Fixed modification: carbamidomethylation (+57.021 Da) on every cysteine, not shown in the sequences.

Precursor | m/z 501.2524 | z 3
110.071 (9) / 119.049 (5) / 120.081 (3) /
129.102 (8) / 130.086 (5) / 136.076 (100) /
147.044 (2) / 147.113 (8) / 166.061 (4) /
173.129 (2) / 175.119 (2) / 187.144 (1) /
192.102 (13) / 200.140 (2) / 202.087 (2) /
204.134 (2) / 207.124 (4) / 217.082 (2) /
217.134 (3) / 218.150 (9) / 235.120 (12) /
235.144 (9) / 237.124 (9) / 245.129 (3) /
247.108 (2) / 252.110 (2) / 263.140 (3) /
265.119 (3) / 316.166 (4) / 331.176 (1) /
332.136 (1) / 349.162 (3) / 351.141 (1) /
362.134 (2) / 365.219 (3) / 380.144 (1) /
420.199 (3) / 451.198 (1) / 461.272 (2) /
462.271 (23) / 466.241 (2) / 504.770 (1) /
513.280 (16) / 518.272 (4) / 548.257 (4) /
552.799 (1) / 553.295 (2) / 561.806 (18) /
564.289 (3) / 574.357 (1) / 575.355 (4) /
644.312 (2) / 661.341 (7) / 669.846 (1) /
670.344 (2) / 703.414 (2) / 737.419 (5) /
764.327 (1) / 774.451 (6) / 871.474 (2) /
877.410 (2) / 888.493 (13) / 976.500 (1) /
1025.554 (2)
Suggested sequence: YTDPHNAQLPFAK
Estimated probability: 99%
Calculated monoisotopic mass: 1500.7361 Da; Precursor error: -0.5 ppm; Share of listed intensity explained: 80%; Bonds covered: 12 of 12; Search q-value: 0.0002; Precursor neutral mass: 1500.735 Da; Order taken from the database: none
Fragment assignments: y1 147.113, y2 218.150, y3 365.219, y4 462.271, y5 575.355, y6 703.414, y7 774.451, y8 888.493, y9 1025.554, y9^2+ 513.280, y10^2+ 561.806, y12^2+ 669.846, b2 265.119, b3 380.144, y1-H2O 129.102, y1-NH3 130.086, y2-H2O 200.140, y8-NH3 871.474, y9-NH3^2+ 504.770, y10-NH3^2+ 553.295, b2-H2O 247.108, b3-H2O 362.134, a2 237.124, PH-CO internal 207.124, TD internal 217.082, PF-CO internal 217.134, PH internal 235.120, PF internal 245.129, HN internal 252.110, PFA internal 316.166, PHN internal 349.162, PHNA internal 420.199, PHNAQ internal 548.257, PHNAQL internal 661.341, imm H 110.071, imm F 120.081, imm Y 136.076, y12^2+ isotope 670.344

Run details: Proteins were proteolysed with trypsin. Spectra were recorded on Orbitrap Exploris 480 using HCD fragmentation.